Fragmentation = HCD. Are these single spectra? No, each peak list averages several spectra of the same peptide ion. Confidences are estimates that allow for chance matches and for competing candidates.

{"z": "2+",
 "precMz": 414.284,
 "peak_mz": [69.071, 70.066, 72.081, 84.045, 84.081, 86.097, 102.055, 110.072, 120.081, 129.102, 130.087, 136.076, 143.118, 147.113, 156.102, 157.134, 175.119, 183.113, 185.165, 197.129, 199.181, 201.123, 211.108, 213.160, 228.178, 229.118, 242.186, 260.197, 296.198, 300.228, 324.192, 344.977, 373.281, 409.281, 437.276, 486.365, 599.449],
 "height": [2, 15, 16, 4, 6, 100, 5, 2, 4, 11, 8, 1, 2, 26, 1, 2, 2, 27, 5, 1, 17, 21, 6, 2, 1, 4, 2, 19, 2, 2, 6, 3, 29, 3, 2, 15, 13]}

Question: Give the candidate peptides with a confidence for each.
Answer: EVLILLK
Conf.: 0.99

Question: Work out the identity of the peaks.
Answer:
72.081	immonium V
84.045	immonium E-H2O
84.081	immonium K-NH3
86.097	immonium L/I
102.055	a1
129.102	y1-H2O
130.087	y1-NH3
147.113	y1
185.165	internal VL-CO
201.123	a2
211.108	b2-H2O
213.160	internal VL
229.118	b2
242.186	y2-H2O
260.197	y2
300.228	y5^2
324.192	b3-H2O
373.281	y3
437.276	b4-H2O
486.365	y4
599.449	y5

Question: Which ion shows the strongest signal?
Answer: The ion immonium L/I gives the peak at m/z 86.097; it corresponds to the immonium ion of leucine or isoleucine.

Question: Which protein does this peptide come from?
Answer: DNA-binding transcriptional dual regulator ModE (modE, P0A9G8), residues 177 to 183.

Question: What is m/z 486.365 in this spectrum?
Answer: m/z 486.365 represents y4, namely the last 4 residues (ILLK), charge 1+.

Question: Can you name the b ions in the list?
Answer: b2.